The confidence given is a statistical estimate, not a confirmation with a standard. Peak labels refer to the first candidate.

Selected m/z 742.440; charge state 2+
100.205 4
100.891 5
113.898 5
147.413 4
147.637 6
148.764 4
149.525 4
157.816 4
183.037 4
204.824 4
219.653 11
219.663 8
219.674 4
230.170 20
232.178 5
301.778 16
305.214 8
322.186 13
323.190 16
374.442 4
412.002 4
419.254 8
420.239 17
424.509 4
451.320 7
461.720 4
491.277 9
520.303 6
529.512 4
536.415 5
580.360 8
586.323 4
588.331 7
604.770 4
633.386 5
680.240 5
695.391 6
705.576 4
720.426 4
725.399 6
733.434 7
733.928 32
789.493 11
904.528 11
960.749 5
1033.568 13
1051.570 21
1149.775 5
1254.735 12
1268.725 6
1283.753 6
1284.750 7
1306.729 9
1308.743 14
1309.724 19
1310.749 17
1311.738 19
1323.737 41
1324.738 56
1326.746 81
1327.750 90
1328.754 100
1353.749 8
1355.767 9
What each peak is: y1+ 451.320, y2+ 580.360, y3+ 695.391, b1+ 419.254, b2+ 520.303, b3+ 633.386, b4+ 789.493, b5+ 904.528, b6+ 1033.568, p-H2O++ 733.434, p-NH3++ 733.928, whole tag 305.214
Interpretation: [TMTpro]-NTIRDEK[TMTpro] [highly likely]
Modified residues: a TMTpro tag on the N-terminus and a TMTpro tag on K7
Theoretical neutral mass: 1482.8651 Da
Bonds covered: 6 of 6
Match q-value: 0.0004

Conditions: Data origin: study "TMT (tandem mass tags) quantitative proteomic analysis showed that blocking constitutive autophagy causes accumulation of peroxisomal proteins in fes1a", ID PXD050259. Taxon: Arabidopsis thaliana. Recorded for this sample: material: seedlings; medium: MS solid medium. The digesting enzyme was trypsin. These are HCD spectra acquired on Q Exactive HF.